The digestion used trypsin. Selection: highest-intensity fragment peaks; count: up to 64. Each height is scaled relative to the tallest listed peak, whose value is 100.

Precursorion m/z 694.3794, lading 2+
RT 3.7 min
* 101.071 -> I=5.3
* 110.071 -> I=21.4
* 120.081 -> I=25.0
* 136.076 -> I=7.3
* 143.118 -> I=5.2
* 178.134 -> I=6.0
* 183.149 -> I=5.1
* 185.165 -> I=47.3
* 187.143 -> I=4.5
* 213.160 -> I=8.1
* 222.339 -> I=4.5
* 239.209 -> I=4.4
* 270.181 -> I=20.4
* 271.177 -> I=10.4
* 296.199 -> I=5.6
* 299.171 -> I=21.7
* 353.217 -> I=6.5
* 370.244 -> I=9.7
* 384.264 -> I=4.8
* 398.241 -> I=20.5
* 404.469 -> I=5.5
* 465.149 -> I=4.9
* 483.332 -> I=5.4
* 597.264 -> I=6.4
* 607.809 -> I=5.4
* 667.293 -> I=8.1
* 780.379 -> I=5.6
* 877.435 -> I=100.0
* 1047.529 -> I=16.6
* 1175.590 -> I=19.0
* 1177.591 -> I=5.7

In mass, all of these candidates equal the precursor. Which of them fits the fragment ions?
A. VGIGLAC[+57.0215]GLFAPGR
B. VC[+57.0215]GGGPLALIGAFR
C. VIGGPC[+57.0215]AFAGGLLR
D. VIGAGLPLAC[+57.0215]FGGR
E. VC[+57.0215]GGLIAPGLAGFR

Final answer: D, VIGAGLPLAC[+57.0215]FGGR.

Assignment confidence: 99%
Peak annotations: 120.08 [Imm-F], 185.17 [a2], 213.16 [b2], 270.18 [b3], 299.17 [internal IGAG], 370.24 [a5], 398.24 [b5], 667.29 [y6], 780.38 [y7], 877.44 [y8], 1047.53 [y10], 1175.59 [y12]